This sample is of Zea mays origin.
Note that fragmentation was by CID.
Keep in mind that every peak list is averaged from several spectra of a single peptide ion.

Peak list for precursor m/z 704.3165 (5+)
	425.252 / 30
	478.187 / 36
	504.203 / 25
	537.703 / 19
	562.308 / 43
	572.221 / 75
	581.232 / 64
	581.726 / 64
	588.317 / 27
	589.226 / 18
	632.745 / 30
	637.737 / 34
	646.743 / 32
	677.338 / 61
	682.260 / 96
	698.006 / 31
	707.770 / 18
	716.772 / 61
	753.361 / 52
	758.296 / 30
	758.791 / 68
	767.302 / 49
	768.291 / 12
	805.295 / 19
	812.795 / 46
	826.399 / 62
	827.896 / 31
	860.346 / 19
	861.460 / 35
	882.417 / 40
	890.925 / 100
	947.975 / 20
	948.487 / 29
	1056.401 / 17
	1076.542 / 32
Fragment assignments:
425.252,y3
562.308,y4
677.338,y5
861.460,y7
948.487,y8
1076.542,y9
588.317,y10²⁺
826.399,y14²⁺
890.925,y15²⁺
537.703,b9²⁺
581.232,b10²⁺
646.743,b11²⁺
682.260,b12²⁺
812.795,b14²⁺
882.417,y15-NH3²⁺
1056.401,b9-H2O
572.221,b10-H2O²⁺
637.737,b11-H2O²⁺
860.346,b15-H2O²⁺
504.203,int C[Carbamidomethyl]TIE
581.726,b10²⁺ isotope
Leading candidate: ADSFHHEYSSMAC[Carbamidomethyl]TIEFVDDVQSAIN[Deamidated]HIHR
Estimated confidence: high, 90%
Runners-up: -
PTMs: carbamidomethylation on C13 and deamidation on N26
Formula: C151H221N43O51S2
Matched intensity: 67%
Backbone bonds with an ion: 14 of 29